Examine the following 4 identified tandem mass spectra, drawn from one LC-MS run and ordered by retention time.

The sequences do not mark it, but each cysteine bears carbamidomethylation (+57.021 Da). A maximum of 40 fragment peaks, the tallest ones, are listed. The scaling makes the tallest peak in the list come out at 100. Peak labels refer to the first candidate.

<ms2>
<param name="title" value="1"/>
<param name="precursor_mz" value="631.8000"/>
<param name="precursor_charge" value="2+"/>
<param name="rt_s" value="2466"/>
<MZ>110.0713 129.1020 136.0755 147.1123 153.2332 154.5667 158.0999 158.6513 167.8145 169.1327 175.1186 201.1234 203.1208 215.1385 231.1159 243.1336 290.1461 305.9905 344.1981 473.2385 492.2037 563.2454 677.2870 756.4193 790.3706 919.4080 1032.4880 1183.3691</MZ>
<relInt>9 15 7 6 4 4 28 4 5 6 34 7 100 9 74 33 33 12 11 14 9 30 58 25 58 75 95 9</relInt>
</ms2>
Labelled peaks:
175.1186,y1 +R
290.1461,y2 +D
492.2037,y4 +SD
563.2454,y5 +A
677.2870,y6 +N
790.3706,y7 +L
919.4080,y8 +E
1032.4880,y9 +L
231.1159,b2 +MV
344.1981,b3 +L
473.2385,b4 +E
203.1208,a2
215.1385,int(LE-CO)
243.1336,int(LE)
Plausible peptides:
  MVLELNASDDR [90%]
PTMs: none | Chemical formula: C51H87N15O20S | Matched intensity: 82% | Observed mass: 1261.585 Da

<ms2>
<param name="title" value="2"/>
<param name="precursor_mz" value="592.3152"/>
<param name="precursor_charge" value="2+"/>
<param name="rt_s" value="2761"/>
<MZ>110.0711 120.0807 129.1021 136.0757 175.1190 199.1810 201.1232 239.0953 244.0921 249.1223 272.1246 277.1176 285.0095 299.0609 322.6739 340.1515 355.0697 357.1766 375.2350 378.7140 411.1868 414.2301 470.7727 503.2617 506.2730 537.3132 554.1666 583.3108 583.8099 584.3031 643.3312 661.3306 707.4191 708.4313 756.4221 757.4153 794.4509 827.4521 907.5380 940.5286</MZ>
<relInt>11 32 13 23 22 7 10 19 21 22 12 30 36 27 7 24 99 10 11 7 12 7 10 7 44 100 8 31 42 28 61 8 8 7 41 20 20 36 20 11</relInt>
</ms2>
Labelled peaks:
175.1190,y1 +R
375.2350,y3 +SL
506.2730,y4 +M
643.3312,y5 +H
756.4221,y6 +L
378.7140,y6^2+
827.4521,y7 +A
414.2301,y7^2+
940.5286,y8 +L
470.7727,y8^2+
244.0921,b2 +QD
357.1766,b3 +L
340.1515,b3-NH3
411.1868,b4-NH3
661.3306,b6-NH3
583.3108,prec-H2O^2+
583.8099,prec-NH3^2+
201.1232,int(SL)
110.0711,imm H
Plausible peptides:
  QDLALHMSLR [99%]
PTMs: none | Chemical formula: C50H86N16O15S | Matched intensity: 44% | Observed mass: 1182.616 Da

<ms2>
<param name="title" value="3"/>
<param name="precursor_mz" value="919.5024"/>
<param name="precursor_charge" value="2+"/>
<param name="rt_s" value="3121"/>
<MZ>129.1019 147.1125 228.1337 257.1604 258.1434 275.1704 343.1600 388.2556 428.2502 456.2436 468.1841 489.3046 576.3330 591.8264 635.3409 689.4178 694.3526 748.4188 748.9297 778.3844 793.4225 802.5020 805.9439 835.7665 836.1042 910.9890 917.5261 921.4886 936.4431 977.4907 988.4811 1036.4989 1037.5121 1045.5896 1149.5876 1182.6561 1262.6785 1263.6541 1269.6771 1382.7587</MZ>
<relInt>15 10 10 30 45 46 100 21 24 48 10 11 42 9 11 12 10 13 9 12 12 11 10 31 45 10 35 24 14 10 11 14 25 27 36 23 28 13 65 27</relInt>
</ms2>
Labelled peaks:
147.1125,y1 +K
275.1704,y2 +Q
388.2556,y3 +I
489.3046,y4 +T
576.3330,y5 +S
689.4178,y6 +L
802.5020,y7 +I
917.5261,y8 +D
1045.5896,y9 +Q
1182.6561,y10 +H
591.8264,y10^2+
1269.6771,y11 +S
635.3409,y11^2+
1382.7587,y12 +I
748.4188,y13^2+ +L
805.9439,y14^2+ +D
228.1337,b2 +LN
343.1600,b3 +D
456.2436,b4 +L
793.4225,b7 +ISH
921.4886,b8 +Q
1036.4989,b9 +D
1149.5876,b10 +I
1262.6785,b11 +L
129.1019,y1-H2O
257.1604,y2-H2O
258.1434,y2-NH3
428.2502,a4
910.9890,prec-NH3^2+
468.1841,int(SHQD)
Plausible peptides:
  LNDLISHQDILSTIQK [99%]
PTMs: none | Chemical formula: C80H136N22O27 | Matched intensity: 81% | Observed mass: 1836.990 Da

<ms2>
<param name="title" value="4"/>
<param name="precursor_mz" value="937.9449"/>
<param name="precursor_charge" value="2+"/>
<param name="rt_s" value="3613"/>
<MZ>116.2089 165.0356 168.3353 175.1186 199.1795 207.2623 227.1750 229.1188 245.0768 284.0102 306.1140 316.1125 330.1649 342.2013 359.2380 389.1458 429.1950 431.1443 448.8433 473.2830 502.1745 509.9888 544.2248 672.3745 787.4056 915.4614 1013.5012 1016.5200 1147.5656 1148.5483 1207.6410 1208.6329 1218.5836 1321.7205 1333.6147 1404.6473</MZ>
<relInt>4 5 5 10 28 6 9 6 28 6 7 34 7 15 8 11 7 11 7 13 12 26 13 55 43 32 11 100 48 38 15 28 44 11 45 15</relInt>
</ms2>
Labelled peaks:
175.1186,y1 +R
359.2380,y3 +AL
473.2830,y4 +N
672.3745,y6 +AQ
787.4056,y7 +D
915.4614,y8 +Q
1016.5200,y9 +T
1218.5836,y11 +AM
1333.6147,y12 +D
1404.6473,y13 +A
227.1750,b2 +IL
342.2013,b3 +D
199.1795,a2
229.1188,int(LD)
245.0768,int(DE)
316.1125,int(DEA)
389.1458,int(ADAM)
429.1950,int(LDEA)
Plausible peptides:
  ILDEADAMTQDAQNALR [99%]
PTMs: none | Chemical formula: C76H127N23O30S | Matched intensity: 66% | Observed mass: 1873.875 Da

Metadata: The sample analysed here came from Homo sapiens. Fragmentation type: HCD.